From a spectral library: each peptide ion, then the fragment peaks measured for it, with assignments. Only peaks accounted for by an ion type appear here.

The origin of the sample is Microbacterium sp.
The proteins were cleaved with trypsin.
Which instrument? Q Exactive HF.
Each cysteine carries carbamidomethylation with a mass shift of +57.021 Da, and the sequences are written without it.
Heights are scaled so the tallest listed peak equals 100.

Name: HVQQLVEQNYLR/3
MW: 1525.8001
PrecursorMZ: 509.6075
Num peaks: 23
110.072 100 immonium H
112.087 5 immonium R-17
136.076 57 immonium Y
158.092 6 y1-17
175.119 75 y1
185.165 56 int LV-28
209.140 5 a2
213.159 5 int LV
237.136 25 b2
288.202 37 y2
347.182 24 y5(2+)
365.193 15 b3
451.270 7 y3
493.252 67 b4
565.314 25 y4
578.340 7 a5
606.338 35 b5
676.355 21 y5-17
693.371 29 y5
705.407 5 b6
804.405 8 y6-18
822.414 52 y6
921.477 15 y7
Conf.: 99%

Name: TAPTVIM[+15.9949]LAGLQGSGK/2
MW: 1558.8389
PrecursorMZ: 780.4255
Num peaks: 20
129.102 79 y1-18
130.087 13 y1-17
145.097 27 a2
147.113 44 y1
173.092 20 b2
204.135 13 y2
280.166 95 int PTV-18
298.176 70 int PTV
348.185 24 y4
353.183 15 b4-18
411.261 17 int PTVI
476.248 24 y5
558.292 15 int PTVIM[+15.9949]
646.353 84 y7
717.389 86 y8
830.477 77 y9
977.507 100 y10
1026.597 62 y11-64
1090.593 86 y11
1189.657 17 y12
Conf.: 99%

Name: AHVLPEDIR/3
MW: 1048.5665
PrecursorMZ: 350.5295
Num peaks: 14
84.045 8 immonium E-18
86.097 54 immonium L/I
88.040 6 immonium D
102.055 17 immonium E
110.072 19 immonium H
158.093 6 y1-17
175.120 35 y1
209.103 49 b2
271.179 5 y2-17
288.203 100 y2
308.172 80 b3
403.230 25 y3
421.255 41 b4
514.263 18 y4-18
Conf.: 99%